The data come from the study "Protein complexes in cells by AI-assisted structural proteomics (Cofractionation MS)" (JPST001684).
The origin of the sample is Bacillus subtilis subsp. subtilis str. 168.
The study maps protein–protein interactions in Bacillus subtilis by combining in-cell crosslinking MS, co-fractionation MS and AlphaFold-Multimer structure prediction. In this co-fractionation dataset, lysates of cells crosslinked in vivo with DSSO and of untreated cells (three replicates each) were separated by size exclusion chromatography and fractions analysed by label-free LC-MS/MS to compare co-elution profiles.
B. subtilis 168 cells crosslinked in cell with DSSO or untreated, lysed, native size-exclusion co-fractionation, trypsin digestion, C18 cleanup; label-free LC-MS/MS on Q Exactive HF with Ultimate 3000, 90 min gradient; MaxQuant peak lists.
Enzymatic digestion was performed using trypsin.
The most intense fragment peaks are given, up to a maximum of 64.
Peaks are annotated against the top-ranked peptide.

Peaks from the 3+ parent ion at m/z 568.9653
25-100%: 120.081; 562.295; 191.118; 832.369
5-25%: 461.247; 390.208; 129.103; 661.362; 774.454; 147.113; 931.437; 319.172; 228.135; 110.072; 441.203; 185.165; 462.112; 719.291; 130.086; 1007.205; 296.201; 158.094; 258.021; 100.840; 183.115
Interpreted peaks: 319.17 [y3 +GSR], 390.21 [y4 +A], 461.25 [y5 +A], 562.30 [y6 +T], 661.36 [y7 +V], 774.45 [y8 +I], 441.20 [b4], 832.37 [b7 +YEV], 931.44 [b8 +V], 158.09 [y1-NH3], 719.29 [int(PDDYEV)]
Suggested sequence: LPDDYEVVIVTAAGSR (confidence 0.99)
Molecular formula: C75H121N19O26; Theoretical neutral mass: 1703.8730 Da; Mass error: +0.6 ppm; Matched intensity: 46%; Bond coverage: 8 of 15; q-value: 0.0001; Protein match: Uncharacterized protein YabN (yabN, P37556); Residues: 179-194; Species: Bacillus subtilis; Measured neutral mass: 1703.874 Da